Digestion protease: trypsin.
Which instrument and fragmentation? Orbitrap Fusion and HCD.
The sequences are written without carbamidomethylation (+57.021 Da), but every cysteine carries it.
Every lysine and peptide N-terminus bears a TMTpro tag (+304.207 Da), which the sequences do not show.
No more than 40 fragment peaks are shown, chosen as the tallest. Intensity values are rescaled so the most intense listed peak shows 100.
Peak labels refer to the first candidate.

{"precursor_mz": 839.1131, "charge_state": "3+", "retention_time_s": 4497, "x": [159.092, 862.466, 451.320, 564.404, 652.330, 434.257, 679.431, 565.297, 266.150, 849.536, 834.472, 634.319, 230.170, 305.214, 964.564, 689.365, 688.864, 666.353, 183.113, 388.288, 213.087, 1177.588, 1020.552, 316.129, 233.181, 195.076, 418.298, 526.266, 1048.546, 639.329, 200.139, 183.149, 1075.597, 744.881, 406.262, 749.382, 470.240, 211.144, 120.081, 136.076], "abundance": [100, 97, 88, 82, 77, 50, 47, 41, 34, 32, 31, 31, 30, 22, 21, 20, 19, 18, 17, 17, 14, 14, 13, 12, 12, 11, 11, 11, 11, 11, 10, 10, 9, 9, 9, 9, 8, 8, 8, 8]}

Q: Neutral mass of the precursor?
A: 2514.317 Da, found by subtracting 1.00728 from the m/z and multiplying the difference by 3.

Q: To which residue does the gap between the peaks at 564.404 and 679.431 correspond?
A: Subtraction gives 115.027, which matches the residue mass of aspartate (D) (115.027).

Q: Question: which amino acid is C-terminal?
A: Lysine [K].

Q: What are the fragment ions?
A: y1 +K 451.320, y2 +L 564.404, y3 +D 679.431, y5 +GI 849.536, y6 +D 964.564, b1 +E 434.257, b2 +M 565.297, b3 +S 652.330, b4 +P 749.382, b5 +L 862.466, b6 +W 1048.546, b7 +E 1177.588, y7-NH3 1075.597, b3-H2O 634.319, a1 406.262, a5 834.472, a6 1020.552, PL-CO internal 183.149, PL internal 211.144, WE internal 316.129, PLWE internal 526.266, immonium W 159.092, whole tag 305.214

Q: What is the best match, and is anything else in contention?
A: EMSPLWEM[+15.9949]VQDGIDLK (90%)

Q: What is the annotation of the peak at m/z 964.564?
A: Peak m/z 964.564 -> y6: the last 6 residues (DGIDLK), charge 1+.